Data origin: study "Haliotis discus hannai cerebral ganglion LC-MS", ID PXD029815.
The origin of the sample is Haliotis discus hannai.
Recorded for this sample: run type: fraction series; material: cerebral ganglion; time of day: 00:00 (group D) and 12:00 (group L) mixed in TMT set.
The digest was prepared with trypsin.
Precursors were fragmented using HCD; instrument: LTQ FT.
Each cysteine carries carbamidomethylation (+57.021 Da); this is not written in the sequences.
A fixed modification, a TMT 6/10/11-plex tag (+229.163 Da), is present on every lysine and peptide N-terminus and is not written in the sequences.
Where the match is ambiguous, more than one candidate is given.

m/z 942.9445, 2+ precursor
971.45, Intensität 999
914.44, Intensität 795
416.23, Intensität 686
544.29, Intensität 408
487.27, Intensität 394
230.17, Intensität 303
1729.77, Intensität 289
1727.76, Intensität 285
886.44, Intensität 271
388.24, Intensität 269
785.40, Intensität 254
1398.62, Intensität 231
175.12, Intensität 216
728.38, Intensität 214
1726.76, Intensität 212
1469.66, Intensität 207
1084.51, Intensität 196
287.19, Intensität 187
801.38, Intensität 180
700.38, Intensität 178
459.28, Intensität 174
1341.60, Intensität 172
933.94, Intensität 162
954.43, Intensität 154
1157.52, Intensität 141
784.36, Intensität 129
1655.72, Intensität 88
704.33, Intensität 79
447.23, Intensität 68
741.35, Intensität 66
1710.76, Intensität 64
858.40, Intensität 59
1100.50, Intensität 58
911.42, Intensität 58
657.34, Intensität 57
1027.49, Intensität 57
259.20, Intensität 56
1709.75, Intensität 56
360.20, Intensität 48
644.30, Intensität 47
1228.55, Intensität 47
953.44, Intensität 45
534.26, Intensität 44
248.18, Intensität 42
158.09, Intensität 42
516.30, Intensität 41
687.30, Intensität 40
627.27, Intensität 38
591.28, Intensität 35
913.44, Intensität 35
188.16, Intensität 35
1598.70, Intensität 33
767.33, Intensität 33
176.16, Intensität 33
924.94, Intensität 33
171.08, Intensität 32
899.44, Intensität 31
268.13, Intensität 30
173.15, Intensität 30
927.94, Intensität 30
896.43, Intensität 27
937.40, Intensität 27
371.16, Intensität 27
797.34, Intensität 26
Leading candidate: GEAGP[Oxidation]AGEP[Oxidation]GPP[Oxidation]GSSGQR
Est. probability: 90%
Lower-ranked matches: none
Mods: oxidation on P5, oxidation on P9 and oxidation on P12
Monoisotopic mass: 1883.8812 Da
Precursor mass error: -3.6 ppm
Explained intensity: 84%
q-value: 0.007
Stretches of unproven order: G16-Q17
Peak identities:
971.45, Intensität 999 [y10]
914.44, Intensität 795 [b8]
416.23, Intensität 686 [b2]
544.29, Intensität 408 [b4]
487.27, Intensität 394 [b3]
230.17, Intensität 303 [cleaved tag]
1729.77, Intensität 289 [?]
1727.76, Intensität 285 [?]
886.44, Intensität 271 [a8]
388.24, Intensität 269 [a2]
785.40, Intensität 254 [b7]
1398.62, Intensität 231 [y15]
175.12, Intensität 216 [y1]
728.38, Intensität 214 [b6]
1726.76, Intensität 212 [?]
1469.66, Intensität 207 [y16]
1084.51, Intensität 196 [b10]
287.19, Intensität 187 [b1]
801.38, Intensität 180 [y8]
700.38, Intensität 178 [a6]
459.28, Intensität 174 [a3]
1341.60, Intensität 172 [y14]
933.94, Intensität 162 [precursor-H2O^2]
954.43, Intensität 154 [y10-NH3]
1157.52, Intensität 141 [y12]
784.36, Intensität 129 [y8-NH3]
1655.72, Intensität 88 [?]
704.33, Intensität 79 [y7]
447.23, Intensität 68 [y4]
741.35, Intensität 66 [?]
1710.76, Intensität 64 [b17]
858.40, Intensität 59 [y9]
1100.50, Intensität 58 [y11]
911.42, Intensität 58 [?]
657.34, Intensität 57 [b5]
1027.49, Intensität 57 [b9]
259.20, Intensität 56 [a1]
1709.75, Intensität 56 [?]
360.20, Intensität 48 [y3]
644.30, Intensität 47 [?]
1228.55, Intensität 47 [y13]
953.44, Intensität 45 [y10-H2O]
534.26, Intensität 44 [y5]
248.18, Intensität 42 [?]
158.09, Intensität 42 [y1-NH3]
516.30, Intensität 41 [a4]
687.30, Intensität 40 [y7-NH3]
627.27, Intensität 38 [?]
591.28, Intensität 35 [y6]
913.44, Intensität 35 [?]
188.16, Intensität 35 [?]
1598.70, Intensität 33 [y17]
767.33, Intensität 33 [?]
176.16, Intensität 33 [?]
924.94, Intensität 33 [?]
171.08, Intensität 32 [internal GP[Oxidation]]
899.44, Intensität 31 [?]
268.13, Intensität 30 [internal P[Oxidation]GP]
173.15, Intensität 30 [?]
927.94, Intensität 30 [?]
896.43, Intensität 27 [b8-H2O]
937.40, Intensität 27 [?]
371.16, Intensität 27 [internal EAGP[Oxidation]]
797.34, Intensität 26 [?]